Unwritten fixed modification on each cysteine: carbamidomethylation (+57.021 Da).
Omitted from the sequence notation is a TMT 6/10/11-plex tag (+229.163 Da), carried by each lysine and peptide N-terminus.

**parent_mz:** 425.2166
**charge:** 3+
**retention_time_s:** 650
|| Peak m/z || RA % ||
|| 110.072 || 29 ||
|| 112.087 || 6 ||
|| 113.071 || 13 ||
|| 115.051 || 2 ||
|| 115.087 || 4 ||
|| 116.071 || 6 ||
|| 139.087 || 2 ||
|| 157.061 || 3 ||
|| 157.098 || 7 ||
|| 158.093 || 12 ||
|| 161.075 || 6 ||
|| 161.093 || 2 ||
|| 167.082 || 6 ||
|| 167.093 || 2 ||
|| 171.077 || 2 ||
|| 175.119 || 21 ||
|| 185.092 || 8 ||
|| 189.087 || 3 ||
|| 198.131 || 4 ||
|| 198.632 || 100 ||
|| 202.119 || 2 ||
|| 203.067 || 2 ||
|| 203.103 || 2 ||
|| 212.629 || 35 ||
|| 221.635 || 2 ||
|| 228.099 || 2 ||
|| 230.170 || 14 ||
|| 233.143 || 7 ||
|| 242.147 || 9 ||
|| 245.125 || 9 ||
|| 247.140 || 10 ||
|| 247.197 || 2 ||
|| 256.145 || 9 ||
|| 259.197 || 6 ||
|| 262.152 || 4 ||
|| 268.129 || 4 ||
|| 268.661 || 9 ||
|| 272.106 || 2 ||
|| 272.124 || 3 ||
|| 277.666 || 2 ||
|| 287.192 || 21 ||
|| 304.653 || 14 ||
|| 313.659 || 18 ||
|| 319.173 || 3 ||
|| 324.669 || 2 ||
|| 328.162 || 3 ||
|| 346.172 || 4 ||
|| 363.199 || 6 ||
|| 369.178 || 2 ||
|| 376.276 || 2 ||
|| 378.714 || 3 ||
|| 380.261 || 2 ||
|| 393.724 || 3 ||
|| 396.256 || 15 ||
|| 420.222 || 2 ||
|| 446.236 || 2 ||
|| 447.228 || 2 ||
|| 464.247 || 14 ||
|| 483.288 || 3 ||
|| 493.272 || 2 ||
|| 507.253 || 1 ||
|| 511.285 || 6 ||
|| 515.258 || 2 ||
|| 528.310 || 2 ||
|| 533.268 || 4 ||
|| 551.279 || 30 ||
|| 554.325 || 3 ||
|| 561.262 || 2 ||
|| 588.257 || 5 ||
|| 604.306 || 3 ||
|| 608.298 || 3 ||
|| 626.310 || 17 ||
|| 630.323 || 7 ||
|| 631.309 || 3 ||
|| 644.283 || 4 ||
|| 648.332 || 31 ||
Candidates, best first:
- GHSDPSTTSR (very high, 99%)
Molecular formula: C48[13C]4H85N16[15N]O20
Calculated mass: 1272.6261 Da
Mass error: +1.4 ppm
Intensity explained: 63%
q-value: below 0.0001
Protein match: Receptor-interacting serine/threonine-protein kinase 1 (Ripk1, Q60855)
Species: Mus musculus
Observed mass: 1272.628 Da
Annotated peaks: 175.119: y1; 262.152: y2; 363.199: y3; 464.247: y4; 551.279: y5; 648.332: y6; 324.669: y6(2+); 287.192: b1; 212.629: b2(2+); 511.285: b3; 256.145: b3(2+); 626.310: b4; 313.659: b4(2+); 158.093: y1-NH3; 245.125: y2-NH3; 346.172: y3-NH3; 446.236: y4-H2O; 533.268: y5-H2O; 630.323: y6-H2O; 631.309: y6-NH3; 493.272: b3-H2O; 247.140: b3-H2O(2+); 608.298: b4-H2O; 304.653: b4-H2O(2+); 259.197: a1; 396.256: a2; 483.288: a3; 157.098: int. PS-CO; 161.093: int. ST-CO; 167.082: int. PS-H2O; 171.077: int. ST-H2O; 185.092: int. PS; 189.087: int. ST; 203.067: int. SD; 203.103: int. TT; 110.072: H immonium; 112.087: R-NH3 immonium; 230.170: cleaved tag

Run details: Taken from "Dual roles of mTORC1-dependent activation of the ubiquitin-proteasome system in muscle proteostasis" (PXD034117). Organism: Mus musculus. The sample: material: skeletal muscle. Proteins were cut into peptides with trypsin. MS instrument: Q Exactive HF.